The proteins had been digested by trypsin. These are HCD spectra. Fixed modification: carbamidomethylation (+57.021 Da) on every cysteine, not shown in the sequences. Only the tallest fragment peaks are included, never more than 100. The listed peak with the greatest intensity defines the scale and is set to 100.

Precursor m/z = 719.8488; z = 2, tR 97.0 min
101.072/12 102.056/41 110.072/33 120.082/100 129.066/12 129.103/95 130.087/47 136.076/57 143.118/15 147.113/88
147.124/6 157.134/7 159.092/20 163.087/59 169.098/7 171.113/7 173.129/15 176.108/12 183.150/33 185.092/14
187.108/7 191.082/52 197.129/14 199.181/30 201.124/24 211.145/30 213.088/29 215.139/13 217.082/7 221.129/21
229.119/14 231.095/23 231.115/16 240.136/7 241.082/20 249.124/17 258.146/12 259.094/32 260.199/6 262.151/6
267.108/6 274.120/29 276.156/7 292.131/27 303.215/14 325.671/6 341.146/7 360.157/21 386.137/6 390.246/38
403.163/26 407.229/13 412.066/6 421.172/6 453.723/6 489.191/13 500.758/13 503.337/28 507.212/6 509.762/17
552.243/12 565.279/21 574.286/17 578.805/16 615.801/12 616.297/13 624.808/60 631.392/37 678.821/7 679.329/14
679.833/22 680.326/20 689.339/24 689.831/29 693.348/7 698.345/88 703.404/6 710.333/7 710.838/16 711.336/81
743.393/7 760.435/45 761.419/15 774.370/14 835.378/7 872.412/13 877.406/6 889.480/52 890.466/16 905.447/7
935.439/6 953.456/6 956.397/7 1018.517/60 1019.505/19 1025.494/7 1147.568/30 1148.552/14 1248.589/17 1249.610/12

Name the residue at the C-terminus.
K, lysine.

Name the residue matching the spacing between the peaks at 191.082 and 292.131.
The step is 101.049; threonine (T) has residue mass 101.048 and matches it.

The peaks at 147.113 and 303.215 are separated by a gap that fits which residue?
Observed difference: 156.102. Matching residue: arginine (R). Residue mass: 156.101.

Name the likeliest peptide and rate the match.
(+43.01)-FTEEEEQLSRK (99%)

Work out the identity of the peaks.
120.082 [imm. F] | 129.103 [y1-H2O] | 147.113 [y1] | 711.336 [parent-NH3(2+)] | 624.808 [y10(2+)] | 1018.517 [y8] | 163.087 [a1] | 191.082 [b1] | 889.480 [y7] | 130.087 [y1-NH3] | 760.435 [y6] | 102.056 [imm. E] | 390.246 [y3] | 631.392 [y5] | 259.094 [internal EE] | 1147.568 [y9] | 274.120 [b2-H2O] | 503.337 [y4] | 292.131 [b2] | 403.163 [b3-H2O] | 201.124 [internal LS] | 565.279 [y9-H2O(2+)] | 241.082 [internal EE-H2O] | 509.762 [y8(2+)] | 574.286 [y9(2+)] | 1248.589 [y10] | 710.838 [parent-H2O(2+)] | 173.129 [internal LS-CO] | 303.215 [y2] | 500.758 [y8-H2O(2+)] | 616.297 [y10-NH3(2+)] | 615.801 [y10-H2O(2+)] | 101.072 [imm. Q] | 421.172 [b3]

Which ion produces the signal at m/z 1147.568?
The ion at m/z 1147.568 is y9, corresponding to the last 9 residues (EEEEQLSRK), charge 1+.

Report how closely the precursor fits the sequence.
Computed m/z 719.8441, giving +6.6 ppm error.

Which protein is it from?
Cocaine esterase (CES2, O00748), residues 476 to 486.